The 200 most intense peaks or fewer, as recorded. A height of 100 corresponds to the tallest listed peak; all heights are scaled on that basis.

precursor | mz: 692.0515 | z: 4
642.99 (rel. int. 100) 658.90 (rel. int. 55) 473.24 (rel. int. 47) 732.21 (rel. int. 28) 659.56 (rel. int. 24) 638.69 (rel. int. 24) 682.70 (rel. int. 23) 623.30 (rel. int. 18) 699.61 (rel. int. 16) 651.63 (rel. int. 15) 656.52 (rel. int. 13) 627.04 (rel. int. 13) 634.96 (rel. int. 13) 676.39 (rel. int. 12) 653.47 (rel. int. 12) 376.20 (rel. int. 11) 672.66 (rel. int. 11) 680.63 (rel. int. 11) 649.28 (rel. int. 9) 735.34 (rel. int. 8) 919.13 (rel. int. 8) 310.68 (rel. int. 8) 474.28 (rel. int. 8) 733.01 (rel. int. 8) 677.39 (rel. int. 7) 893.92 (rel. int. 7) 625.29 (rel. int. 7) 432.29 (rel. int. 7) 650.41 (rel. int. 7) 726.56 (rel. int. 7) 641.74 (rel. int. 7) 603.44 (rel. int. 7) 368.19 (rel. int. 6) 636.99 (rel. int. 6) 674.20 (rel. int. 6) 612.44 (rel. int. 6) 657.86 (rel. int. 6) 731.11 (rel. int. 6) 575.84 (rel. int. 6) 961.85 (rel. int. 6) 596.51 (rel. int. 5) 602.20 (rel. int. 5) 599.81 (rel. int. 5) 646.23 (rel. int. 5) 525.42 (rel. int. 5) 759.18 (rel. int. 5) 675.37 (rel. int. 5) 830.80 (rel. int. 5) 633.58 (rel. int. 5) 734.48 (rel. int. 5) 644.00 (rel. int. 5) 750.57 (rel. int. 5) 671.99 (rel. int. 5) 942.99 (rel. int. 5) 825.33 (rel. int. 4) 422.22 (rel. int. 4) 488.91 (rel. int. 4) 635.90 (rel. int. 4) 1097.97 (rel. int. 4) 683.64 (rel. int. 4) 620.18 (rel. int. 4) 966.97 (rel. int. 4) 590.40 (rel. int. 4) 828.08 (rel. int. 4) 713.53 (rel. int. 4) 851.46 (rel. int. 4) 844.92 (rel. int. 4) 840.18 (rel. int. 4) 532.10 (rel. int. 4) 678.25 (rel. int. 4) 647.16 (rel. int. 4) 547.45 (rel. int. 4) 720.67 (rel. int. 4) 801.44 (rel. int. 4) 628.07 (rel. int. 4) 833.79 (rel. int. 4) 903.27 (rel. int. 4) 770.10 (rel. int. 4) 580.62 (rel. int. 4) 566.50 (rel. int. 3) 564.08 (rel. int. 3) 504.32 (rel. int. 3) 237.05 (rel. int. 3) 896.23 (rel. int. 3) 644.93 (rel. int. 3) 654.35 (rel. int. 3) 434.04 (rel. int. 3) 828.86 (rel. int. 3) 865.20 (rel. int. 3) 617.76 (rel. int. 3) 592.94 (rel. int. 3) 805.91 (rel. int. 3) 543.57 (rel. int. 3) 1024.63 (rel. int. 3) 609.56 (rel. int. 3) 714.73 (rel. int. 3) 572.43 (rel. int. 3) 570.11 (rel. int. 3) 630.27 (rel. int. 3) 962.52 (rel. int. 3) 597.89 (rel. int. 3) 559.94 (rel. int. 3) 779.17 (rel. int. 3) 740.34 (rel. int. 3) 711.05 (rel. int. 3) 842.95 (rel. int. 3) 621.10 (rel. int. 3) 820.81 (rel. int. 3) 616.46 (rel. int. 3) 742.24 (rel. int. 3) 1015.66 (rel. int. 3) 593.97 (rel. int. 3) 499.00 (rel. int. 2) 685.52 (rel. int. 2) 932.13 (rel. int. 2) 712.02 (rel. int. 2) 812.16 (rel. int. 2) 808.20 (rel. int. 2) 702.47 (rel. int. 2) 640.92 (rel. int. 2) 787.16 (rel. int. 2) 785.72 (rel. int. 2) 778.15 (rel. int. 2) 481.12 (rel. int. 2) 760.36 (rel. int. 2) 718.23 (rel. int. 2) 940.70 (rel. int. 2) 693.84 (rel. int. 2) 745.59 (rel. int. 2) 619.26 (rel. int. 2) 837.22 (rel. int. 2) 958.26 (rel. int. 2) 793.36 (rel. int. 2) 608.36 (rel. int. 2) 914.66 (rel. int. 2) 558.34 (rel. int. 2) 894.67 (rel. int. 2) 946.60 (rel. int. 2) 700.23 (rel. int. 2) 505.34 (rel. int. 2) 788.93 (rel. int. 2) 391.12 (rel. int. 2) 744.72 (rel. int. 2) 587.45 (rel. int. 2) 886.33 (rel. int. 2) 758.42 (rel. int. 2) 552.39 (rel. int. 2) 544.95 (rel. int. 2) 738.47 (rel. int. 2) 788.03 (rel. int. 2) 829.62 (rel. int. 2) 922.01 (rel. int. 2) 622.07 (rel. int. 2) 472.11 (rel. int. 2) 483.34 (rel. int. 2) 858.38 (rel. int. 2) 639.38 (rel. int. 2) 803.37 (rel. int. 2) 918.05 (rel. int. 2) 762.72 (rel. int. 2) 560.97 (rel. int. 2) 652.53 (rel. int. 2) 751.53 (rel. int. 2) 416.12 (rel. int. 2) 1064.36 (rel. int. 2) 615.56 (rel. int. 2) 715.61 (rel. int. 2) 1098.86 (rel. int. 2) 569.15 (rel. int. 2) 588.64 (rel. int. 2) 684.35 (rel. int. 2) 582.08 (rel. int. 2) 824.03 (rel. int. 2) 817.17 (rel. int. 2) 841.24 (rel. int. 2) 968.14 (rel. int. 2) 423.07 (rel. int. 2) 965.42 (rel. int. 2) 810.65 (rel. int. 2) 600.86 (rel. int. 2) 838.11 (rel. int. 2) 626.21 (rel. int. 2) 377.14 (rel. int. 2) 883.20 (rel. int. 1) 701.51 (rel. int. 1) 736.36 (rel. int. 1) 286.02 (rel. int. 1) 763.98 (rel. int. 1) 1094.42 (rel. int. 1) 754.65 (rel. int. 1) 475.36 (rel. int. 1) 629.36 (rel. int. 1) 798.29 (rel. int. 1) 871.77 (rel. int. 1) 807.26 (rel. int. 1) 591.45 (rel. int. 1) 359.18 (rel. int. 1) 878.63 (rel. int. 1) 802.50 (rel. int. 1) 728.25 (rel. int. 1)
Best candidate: no peptide assigned

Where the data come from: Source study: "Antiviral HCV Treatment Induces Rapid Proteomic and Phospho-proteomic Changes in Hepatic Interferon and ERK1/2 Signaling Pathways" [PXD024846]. In terms of species, the sample is from Homo sapiens. Sample details: material: liver biopsy; clinical group: chronic hepatitis C virus infection; treatment: before and after direct-acting antiviral therapy mixed in TMT plex. Source instrument: Orbitrap Fusion. The fragment scans are low resolution (about ±0.5 m/z).